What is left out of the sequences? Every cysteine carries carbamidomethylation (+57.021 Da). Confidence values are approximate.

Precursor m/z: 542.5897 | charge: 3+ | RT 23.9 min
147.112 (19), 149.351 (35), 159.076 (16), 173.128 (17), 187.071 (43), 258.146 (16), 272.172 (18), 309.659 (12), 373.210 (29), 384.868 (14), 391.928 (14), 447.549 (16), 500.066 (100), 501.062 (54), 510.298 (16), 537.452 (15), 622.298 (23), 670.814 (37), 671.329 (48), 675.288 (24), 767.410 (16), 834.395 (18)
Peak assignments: {"y1+": 147.112, "y3+": 373.210, "y7+": 671.329, "y8+": 834.395, "y14++": 670.814, "b2+": 187.071, "a2+": 159.076, "a3+": 258.146}
Putative IDs:
  GEVPGGSAHYGGPSPEK (confidence 0.90)
Modifications: none
Chemical formula: C70H104N20O25
Calculated monoisotopic mass: 1624.7481 Da
Precursor error: -0.5 ppm
Cleavages seen: 6 of 16
Organism: Homo sapiens
Observed mass: 1624.747 Da

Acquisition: In terms of species, the sample is from Homo sapiens. Conditions of this sample: strain: OSU-CLL; material: cells; treatment: alkyne-tagged analog 19; time: 2 h; extract: click-chemistry biotin azide streptavidin pull-down, tryptic digest. Protease: trypsin. Recorded with HCD fragmentation (instrument: Orbitrap Fusion Lumos).